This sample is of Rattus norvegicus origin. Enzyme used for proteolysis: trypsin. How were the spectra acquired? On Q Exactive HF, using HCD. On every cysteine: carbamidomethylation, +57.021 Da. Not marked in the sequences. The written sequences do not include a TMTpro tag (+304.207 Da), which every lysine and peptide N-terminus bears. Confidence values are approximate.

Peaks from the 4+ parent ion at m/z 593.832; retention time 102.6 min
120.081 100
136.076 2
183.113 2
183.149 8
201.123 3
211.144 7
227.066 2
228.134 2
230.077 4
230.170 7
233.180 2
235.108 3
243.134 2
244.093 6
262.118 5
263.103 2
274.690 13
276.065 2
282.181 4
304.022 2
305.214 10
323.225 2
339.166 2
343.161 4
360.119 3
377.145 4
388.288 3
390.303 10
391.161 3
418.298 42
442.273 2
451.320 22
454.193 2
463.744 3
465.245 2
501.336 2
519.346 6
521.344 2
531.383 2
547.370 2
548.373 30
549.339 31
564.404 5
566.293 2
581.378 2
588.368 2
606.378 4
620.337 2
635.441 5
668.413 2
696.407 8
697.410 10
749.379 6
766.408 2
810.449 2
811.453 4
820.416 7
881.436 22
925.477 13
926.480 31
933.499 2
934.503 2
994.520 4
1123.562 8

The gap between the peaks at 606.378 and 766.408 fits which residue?
The peaks are 160.030 apart, matching cysteine (C) with carbamidomethylation with residue mass 160.031.

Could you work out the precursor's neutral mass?
First m/z − 1.00728, then × 4: 2371.299 Da.

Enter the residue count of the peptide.
Residues: 15.

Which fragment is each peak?
- 451.32: y1
- 548.37: y2
- 274.69: y2²⁺
- 418.30: b1
- 519.35: b2
- 606.38: b3
- 766.41: b4
- 881.44: b5
- 994.52: b6
- 1123.56: b7
- 501.34: b2-H2O
- 588.37: b3-H2O
- 390.30: a1
- 183.15: internal-IP-CO
- 211.14: internal-IP
- 228.13: internal-VQ
- 235.11: internal-DF-CO
- 243.13: internal-IE
- 244.09: internal-QD
- 263.10: internal-DF
- 276.07: internal-CD
- 343.16: internal-VQD
- 391.16: internal-QDF
- 120.08: imm(F)
- 305.21: tag ion

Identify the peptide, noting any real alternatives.
1. ITSCDIEVQDFVIPK	near certain

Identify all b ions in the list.
b1, b2, b3, b4, b5, b6 and b7.

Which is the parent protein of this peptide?
Cytochrome P450 2D10 (Cyp2d10, P12939), residues 380 to 394 (other genes whose proteins hold it: 2).

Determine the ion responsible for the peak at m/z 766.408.
It is b4 at m/z 766.408: the first 4 residues (ITSC), charge 1+.

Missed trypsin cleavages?
The peptide contains none.